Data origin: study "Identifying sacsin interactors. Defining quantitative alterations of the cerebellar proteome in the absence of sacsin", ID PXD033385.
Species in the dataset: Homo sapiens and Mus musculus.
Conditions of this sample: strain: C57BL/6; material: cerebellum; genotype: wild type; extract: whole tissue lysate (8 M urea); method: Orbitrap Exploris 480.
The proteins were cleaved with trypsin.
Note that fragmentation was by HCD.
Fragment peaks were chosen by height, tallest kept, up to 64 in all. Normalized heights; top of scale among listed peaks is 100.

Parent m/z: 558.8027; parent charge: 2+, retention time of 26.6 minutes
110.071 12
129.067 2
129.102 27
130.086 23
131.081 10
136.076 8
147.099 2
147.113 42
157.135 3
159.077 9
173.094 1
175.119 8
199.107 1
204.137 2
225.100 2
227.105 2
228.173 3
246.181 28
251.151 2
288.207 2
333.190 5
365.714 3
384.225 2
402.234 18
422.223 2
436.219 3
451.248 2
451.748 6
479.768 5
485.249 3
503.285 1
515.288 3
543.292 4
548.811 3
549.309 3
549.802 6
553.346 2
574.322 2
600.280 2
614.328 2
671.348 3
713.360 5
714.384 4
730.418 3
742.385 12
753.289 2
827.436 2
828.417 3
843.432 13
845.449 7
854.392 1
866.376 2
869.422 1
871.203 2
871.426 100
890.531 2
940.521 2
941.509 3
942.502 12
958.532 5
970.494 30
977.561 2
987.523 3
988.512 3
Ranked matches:
* SAIDRAGAEVK	0.99
PTMs: none | Formula: C46H81N15O17 | Monoisotopic mass: 1115.5935 Da | Mass error: -2.4 ppm | Measured neutral mass: 1115.591 Da | Cleavage: one end was not made by the enzyme | Residues the ladder does not order: none
Peak labels:
110.071 12 ?
129.067 2 int. AG
129.102 27 y1-H2O
130.086 23 y1-NH3
131.081 10 a2
136.076 8 ?
147.099 2 ?
147.113 42 y1
157.135 3 ?
159.077 9 b2
173.094 1 ?
175.119 8 ?
199.107 1 ?
204.137 2 ?
225.100 2 ?
227.105 2 ?
228.173 3 y2-H2O
246.181 28 y2
251.151 2 ?
288.207 2 ?
333.190 5 ?
365.714 3 y7 2+
384.225 2 ?
402.234 18 ?
422.223 2 ?
436.219 3 b9 2+
451.248 2 ?
451.748 6 ?
479.768 5 y9 2+
485.249 3 ?
503.285 1 y5
515.288 3 y10 2+
543.292 4 b5
548.811 3 ?
549.309 3 ?
549.802 6 precursor-H2O 2+
553.346 2 ?
574.322 2 y6
600.280 2 ?
614.328 2 b6
671.348 3 b7
713.360 5 ?
714.384 4 ?
730.418 3 y7
742.385 12 b8
753.289 2 ?
827.436 2 y8-H2O
828.417 3 y8-NH3
843.432 13 a9
845.449 7 y8
854.392 1 b9-NH3
866.376 2 ?
869.422 1 ?
871.203 2 ?
871.426 100 b9
890.531 2 ?
940.521 2 y9-H2O
941.509 3 y9-NH3
942.502 12 a10
958.532 5 y9
970.494 30 b10
977.561 2 ?
987.523 3 ?
988.512 3 ?